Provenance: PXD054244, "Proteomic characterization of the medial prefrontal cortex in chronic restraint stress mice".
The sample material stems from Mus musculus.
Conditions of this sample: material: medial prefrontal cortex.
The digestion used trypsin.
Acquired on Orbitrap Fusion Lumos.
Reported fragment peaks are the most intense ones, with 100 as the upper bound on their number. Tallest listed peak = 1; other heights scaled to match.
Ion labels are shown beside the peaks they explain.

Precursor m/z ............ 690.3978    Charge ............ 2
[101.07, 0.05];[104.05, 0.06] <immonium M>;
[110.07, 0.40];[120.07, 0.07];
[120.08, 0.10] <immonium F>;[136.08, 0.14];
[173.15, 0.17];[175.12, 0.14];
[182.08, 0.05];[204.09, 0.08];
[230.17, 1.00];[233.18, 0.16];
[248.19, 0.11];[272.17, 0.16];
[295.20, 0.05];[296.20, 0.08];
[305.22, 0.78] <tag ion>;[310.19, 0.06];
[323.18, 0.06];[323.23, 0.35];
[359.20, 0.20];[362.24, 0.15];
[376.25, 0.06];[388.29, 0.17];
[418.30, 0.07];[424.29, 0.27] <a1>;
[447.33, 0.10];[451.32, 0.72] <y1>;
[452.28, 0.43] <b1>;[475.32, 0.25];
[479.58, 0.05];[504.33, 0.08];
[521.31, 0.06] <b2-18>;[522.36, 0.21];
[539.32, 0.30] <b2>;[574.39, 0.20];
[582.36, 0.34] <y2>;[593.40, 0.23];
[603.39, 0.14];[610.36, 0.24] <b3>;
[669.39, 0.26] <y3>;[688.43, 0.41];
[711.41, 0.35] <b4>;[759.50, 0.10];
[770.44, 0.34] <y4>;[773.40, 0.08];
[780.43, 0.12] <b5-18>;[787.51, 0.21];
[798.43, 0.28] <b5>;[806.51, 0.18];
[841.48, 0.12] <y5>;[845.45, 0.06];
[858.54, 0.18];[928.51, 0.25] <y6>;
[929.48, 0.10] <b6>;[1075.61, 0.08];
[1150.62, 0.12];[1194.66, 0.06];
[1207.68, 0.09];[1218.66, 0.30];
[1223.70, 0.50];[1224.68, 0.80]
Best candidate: [+304.2071]-FSATSMK[+304.2071], 99%
Elemental formula: C49[13C]14H104N10[15N]4O17S | Mass error: +2.5 ppm | Cleavages seen: 6 of 6